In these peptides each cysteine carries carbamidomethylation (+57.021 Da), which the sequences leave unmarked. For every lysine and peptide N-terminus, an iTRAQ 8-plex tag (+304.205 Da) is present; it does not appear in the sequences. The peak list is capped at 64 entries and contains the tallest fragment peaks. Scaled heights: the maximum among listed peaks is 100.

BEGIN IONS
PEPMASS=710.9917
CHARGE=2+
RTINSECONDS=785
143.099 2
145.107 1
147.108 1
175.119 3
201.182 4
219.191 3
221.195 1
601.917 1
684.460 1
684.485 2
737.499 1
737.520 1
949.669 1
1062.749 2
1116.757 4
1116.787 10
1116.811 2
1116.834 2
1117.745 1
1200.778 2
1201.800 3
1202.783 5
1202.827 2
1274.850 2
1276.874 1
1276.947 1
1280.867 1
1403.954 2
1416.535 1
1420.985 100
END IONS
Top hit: KVIILAR
Probability correct: 85%
Formula: C52[13C]14H121N17[15N]2O14; Calculated monoisotopic mass: 1419.9751 Da; Precursor error: -4.4 ppm; Matched intensity: 67%; Backbone bonds with an ion: 4 of 6; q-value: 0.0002; Observed mass: 1419.969 Da; Order not shown by the fragments: V2-I3, L5-A6
Interpreted peaks:
m/z 175.119: y(1)
m/z 684.485: y(6)
m/z 737.520: b(1)
m/z 949.669: b(3)
m/z 1062.749: b(4)
m/z 1420.985: precursor

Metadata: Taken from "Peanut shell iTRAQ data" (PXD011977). This one is from Arachis hypogaea. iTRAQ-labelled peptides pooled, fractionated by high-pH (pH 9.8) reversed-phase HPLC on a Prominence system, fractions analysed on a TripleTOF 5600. Sample conditions: run type: fraction series; material: shell; extract: high-pH reversed-phase peptide fraction; itraq channels: mixed treatment conditions. Proteolytic enzyme: trypsin. The instrument used was TripleTOF 5600.